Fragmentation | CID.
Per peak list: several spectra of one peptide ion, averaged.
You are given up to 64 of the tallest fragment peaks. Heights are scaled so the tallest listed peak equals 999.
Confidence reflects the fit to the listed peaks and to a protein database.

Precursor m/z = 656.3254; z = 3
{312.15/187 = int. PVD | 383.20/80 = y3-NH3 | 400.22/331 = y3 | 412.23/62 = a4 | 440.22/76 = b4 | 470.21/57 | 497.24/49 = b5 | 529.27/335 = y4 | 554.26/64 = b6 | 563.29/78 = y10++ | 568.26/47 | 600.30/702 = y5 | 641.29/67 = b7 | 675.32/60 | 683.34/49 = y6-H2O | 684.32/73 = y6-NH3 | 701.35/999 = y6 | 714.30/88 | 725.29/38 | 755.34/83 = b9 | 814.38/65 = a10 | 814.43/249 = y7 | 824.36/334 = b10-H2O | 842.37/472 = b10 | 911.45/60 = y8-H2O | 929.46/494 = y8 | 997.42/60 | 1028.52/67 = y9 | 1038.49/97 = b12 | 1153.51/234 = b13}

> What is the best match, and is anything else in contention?
VGPWGGSGGSPVDITAEPQR (prob. 0.99)

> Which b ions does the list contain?
b4, b5, b6, b7, b9, b10, b12 and b13.

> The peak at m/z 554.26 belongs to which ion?
Ion b6 is the peak at m/z 554.26: the first 6 residues (VGPWGG), charge 1+.

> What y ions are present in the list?
y3, y4, y5, y6, y7, y8, y9 and y10.

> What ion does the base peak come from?
The peak at m/z 701.35 is assigned to y6, which represents the last 6 residues (TAEPQR), charge 1+.